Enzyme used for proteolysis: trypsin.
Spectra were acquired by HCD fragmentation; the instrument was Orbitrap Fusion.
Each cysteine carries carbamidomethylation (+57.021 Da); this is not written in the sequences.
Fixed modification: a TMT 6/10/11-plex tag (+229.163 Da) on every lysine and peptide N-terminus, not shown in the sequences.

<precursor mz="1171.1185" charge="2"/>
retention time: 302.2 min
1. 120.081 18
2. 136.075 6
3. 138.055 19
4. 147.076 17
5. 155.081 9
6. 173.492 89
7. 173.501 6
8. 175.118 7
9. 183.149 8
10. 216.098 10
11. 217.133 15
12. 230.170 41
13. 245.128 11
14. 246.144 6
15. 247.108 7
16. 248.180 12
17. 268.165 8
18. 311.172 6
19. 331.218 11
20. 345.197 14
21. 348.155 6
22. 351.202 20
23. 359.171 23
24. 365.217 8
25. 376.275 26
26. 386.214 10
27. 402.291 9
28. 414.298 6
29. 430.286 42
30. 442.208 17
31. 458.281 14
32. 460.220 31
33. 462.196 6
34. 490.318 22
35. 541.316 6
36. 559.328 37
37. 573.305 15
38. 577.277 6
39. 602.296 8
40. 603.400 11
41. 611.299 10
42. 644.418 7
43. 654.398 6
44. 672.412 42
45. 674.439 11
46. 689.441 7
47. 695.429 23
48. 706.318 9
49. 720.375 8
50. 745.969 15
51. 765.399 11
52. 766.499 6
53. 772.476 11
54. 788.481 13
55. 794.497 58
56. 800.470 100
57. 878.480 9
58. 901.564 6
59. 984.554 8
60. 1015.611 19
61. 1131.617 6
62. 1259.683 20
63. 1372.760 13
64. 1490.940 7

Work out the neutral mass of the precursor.
M = (m/z − 1.00728) × 2 = 2340.222 Da.

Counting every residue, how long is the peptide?
A total of 18 residues.

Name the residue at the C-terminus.
It is glutamine (Q).

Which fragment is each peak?
| m/z | ion |
|---|---|
| 800.470 | b(5) |
| 430.286 | a(2) |
| 672.412 | b(4) |
| 230.170 | intact tag |
| 559.328 | b(3) |
| 460.220 | int QPSF |
| 359.171 | int PFN |
| 1259.683 | b(9) |
| 120.081 | imm. F |
| 147.076 | y(1) |
| 573.305 | int PSFQL |
| 458.281 | b(2) |
| 345.197 | b(1) |
| 1372.760 | b(10) |
| 772.476 | a(5) |
| 611.299 | y(5) |
| 984.554 | b(7) |
| 644.418 | a(4) |
| 1131.617 | b(8) |
| 136.075 | imm. Y |
| 246.144 | y(2) |
| 654.398 | b(4)-H2O |
| 541.316 | b(3)-H2O |

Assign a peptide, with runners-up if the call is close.
DLTIQPSFQLPFNTYTVQ
P(correct): 99%

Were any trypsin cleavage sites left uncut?
No missed cleavages.

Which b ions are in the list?
b1, b2, b3, b4, b5, b7, b8, b9 and b10.